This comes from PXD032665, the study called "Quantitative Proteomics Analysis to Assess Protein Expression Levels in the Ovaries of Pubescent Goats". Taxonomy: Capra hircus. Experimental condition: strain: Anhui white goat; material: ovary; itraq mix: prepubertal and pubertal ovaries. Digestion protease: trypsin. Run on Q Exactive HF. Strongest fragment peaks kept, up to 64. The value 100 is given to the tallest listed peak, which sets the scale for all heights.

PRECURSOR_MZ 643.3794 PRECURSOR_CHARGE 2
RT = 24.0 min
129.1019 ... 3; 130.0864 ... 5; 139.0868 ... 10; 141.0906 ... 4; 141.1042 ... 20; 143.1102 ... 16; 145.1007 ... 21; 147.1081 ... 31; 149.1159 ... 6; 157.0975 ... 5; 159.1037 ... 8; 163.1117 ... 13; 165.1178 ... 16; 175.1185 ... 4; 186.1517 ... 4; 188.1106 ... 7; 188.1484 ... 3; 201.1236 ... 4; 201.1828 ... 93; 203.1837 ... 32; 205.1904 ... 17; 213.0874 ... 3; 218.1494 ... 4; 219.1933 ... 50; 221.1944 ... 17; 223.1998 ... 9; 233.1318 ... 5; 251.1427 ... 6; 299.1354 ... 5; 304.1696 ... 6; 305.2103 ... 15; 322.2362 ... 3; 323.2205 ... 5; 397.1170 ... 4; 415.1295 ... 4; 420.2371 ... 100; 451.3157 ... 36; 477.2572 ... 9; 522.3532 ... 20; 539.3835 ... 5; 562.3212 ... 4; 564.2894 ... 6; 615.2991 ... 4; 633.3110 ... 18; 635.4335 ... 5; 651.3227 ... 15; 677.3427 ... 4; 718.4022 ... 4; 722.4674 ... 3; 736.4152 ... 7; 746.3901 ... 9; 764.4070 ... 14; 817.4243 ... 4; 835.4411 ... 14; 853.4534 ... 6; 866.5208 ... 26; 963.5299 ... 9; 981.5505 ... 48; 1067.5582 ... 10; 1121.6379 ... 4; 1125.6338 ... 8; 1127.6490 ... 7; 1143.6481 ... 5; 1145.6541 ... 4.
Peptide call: [iTRAQ8plex]-DGSSLAK[iTRAQ8plex] (0.60); or [iTRAQ8plex]-DGSLSAK[iTRAQ8plex] (0.10)
Assigned peaks for the first candidate: {"b(1)": 420.2371, "y(1)": 451.3157, "y(6)": 866.5208, "y(2)": 522.3532, "b(4)-H2O": 633.3110, "tag ion": 305.2103, "b(4)": 651.3227, "b(5)": 764.4070, "b(6)": 835.4411, "b(5)-H2O": 746.3901, "b(2)": 477.2572, "a(5)": 736.4152, "b(3)": 564.2894, "y(3)": 635.4335, "b(6)-H2O": 817.4243, "y(4)": 722.4674}